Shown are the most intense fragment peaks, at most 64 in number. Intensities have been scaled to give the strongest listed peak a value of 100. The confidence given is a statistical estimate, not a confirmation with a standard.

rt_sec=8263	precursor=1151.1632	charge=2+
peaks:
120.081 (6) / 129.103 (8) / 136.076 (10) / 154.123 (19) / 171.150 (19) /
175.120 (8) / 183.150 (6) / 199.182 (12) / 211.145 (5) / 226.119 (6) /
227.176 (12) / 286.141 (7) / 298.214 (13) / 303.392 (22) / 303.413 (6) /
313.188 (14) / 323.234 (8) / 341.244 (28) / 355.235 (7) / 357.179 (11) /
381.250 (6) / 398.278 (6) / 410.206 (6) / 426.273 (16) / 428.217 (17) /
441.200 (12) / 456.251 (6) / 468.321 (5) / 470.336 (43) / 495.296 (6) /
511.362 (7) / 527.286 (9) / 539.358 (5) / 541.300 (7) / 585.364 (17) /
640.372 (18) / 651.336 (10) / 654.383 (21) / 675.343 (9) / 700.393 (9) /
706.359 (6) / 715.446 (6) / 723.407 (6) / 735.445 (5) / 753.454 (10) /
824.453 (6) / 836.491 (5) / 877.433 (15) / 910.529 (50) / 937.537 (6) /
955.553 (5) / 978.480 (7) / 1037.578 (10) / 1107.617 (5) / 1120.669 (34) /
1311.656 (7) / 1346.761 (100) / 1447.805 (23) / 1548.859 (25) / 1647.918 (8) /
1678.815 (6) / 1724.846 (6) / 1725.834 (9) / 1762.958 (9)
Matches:
  ILAAGLDVTTPEPLPIDDPLLK	fairly confident
PTMs: none
Theoretical neutral mass: 2300.2879 Da
Mass error: +10.4 ppm
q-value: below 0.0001
Observed mass: 2300.312 Da
Order taken from the database: A4-G5, P11-E12, P13-L14, P15-I16, P19-K22
Interpreted peaks:
  129.10 y1-18
  183.15 internal-PL-28
  199.18 a2
  211.15 internal-PL
  227.18 b2
  286.14 internal-GLD
  298.21 b3
  313.19 internal-LAAG
  357.18 internal-AGLD
  398.28 a5
  426.27 b5
  441.20 internal-PIDD
  470.34 y4
  511.36 a6
  539.36 b6
  585.36 y5
  651.34 internal-PLPIDD
  654.38 b7
  700.39 y6
  735.45 b8-18
  753.45 b8
  836.49 b9-18
  910.53 y8
  937.54 b10-18
  955.55 b10
  1120.67 y10
  1346.76 y12
  1447.81 y13
  1548.86 y14
  1647.92 y15
  1762.96 y16

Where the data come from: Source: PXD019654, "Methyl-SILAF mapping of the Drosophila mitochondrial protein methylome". Biological source: Drosophila melanogaster. Digestion enzyme: trypsin. Fragmentation was done with HCD.